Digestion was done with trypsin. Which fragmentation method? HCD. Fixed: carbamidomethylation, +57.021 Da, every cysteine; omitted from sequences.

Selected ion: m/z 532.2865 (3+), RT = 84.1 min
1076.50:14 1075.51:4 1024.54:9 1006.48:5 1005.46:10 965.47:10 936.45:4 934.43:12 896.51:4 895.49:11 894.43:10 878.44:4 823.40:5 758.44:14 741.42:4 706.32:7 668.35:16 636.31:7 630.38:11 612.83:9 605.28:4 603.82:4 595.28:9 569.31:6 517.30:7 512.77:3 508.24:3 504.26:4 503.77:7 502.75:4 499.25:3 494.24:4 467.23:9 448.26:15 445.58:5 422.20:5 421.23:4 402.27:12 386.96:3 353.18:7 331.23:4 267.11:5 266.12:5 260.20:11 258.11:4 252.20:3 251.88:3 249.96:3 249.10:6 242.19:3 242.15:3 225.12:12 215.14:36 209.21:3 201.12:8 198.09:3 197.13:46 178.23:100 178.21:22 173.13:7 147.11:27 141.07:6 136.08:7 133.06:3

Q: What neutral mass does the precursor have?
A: Taking the proton mass 1.00728 off the m/z and then multiplying by 3 gives 1593.838 Da.

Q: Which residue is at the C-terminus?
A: The residue is lysine (K).

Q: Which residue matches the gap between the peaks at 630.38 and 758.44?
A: The gap equals 128.06 and corresponds to glutamine (Q), which has a residue mass of 128.06.

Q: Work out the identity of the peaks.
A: 147.11 (y1 +K); 260.20 (y2 +I); 331.23 (y3 +A); 402.27 (y4 +A); 517.30 (y5 +D); 630.38 (y6 +L); 758.44 (y7 +Q); 448.26 (y8²⁺ +H); 1024.54 (y9 +E); 512.77 (y9²⁺); 569.31 (y10²⁺ +L); 612.83 (y11²⁺ +S); 965.47 (b8); 242.19 (y2-H2O); 503.77 (y9-H2O²⁺); 504.26 (y9-NH3²⁺); 668.35 (y12-NH3²⁺); 225.12 (b2-H2O); 353.18 (b3-H2O); 215.14 (a2); 258.11 (int(DAA)); 467.23 (int(SLEH))

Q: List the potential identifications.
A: ELQSLEHQLDAAIK
How sure: 99%
Lower-ranked matches: none close

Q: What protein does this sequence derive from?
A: Agamous-like MADS-box protein AGL8 (AGL8, Q38876), residues 124 to 137 (not unique: other genes encoding it, 2).

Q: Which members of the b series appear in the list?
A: b8.

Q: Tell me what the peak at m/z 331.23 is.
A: m/z 331.23 = y3; the last 3 residues (AIK), charge 1+.